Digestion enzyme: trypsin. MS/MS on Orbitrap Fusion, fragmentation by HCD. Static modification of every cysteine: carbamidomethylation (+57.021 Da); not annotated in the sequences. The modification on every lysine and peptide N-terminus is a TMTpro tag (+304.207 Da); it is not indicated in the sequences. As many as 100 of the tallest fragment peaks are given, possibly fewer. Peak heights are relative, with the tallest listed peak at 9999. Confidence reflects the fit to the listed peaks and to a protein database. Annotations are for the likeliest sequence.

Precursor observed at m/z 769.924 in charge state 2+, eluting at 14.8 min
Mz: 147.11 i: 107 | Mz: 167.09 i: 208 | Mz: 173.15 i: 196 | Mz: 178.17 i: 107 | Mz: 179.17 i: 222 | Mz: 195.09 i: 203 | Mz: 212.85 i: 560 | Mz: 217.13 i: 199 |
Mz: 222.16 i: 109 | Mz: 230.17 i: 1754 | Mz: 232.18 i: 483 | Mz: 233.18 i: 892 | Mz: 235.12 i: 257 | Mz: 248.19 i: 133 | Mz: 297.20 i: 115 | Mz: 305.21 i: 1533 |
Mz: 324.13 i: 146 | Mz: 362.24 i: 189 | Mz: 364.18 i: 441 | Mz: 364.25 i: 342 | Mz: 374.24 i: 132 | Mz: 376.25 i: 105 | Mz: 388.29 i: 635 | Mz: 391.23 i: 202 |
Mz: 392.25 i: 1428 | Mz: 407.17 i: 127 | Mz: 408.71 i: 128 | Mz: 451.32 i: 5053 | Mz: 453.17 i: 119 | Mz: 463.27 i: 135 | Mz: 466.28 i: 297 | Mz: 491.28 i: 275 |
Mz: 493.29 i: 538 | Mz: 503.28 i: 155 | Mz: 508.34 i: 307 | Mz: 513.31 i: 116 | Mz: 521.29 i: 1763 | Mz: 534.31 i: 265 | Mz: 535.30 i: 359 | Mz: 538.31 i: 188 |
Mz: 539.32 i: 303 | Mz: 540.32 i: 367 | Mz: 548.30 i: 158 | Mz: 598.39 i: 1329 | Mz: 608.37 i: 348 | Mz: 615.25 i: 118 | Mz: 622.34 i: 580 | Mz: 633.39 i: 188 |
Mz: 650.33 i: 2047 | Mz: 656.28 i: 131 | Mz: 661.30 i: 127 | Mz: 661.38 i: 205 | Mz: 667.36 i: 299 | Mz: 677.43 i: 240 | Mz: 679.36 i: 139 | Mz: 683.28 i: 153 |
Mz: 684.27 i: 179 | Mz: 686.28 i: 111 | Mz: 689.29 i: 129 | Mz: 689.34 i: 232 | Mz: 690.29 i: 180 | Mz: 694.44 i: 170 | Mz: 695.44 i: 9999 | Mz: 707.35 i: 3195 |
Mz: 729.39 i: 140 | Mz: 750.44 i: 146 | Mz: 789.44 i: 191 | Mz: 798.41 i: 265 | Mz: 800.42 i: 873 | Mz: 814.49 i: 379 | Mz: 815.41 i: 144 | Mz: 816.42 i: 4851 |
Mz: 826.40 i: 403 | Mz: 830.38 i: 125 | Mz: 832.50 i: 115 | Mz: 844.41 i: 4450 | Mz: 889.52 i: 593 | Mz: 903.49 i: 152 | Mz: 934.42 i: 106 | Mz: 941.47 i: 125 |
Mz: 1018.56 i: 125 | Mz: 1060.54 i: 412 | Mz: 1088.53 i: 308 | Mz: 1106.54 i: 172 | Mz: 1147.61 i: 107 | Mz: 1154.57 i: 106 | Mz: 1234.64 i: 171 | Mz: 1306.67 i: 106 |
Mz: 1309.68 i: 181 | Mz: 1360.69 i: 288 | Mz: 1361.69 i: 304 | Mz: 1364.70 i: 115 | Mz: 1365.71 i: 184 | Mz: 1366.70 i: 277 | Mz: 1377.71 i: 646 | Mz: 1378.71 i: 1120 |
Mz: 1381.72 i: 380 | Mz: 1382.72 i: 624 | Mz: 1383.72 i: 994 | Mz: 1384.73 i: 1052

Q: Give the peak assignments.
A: 451.32 = y1; 598.39 = y2; 695.44 = y3; 832.50 = y4; 889.52 = y5; 1018.56 = y6; 1147.61 = y7; 392.25 = b1; 521.29 = b2; 650.33 = b3; 707.35 = b4; 844.41 = b5; 941.47 = b6; 1088.53 = b7; 677.43 = y3-H2O; 814.49 = y4-H2O; 503.28 = b2-H2O; 689.34 = b4-H2O; 826.40 = b5-H2O; 364.25 = a1; 493.29 = a2; 622.34 = a3; 679.36 = a4; 816.42 = a5; 1060.54 = a7; 167.09 = internal-GH-CO; 195.09 = internal-GH; 235.12 = internal-HP; 324.13 = internal-EGH; 453.17 = internal-EEGH; 305.21 = cleaved tag

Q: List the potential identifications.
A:
  SEEGHPFK	0.99

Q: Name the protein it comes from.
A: Reticulon-3 (Rtn3, Q6RJR6), residues 814 to 821.

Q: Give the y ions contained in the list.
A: y1, y2, y3, y4, y5, y6 and y7.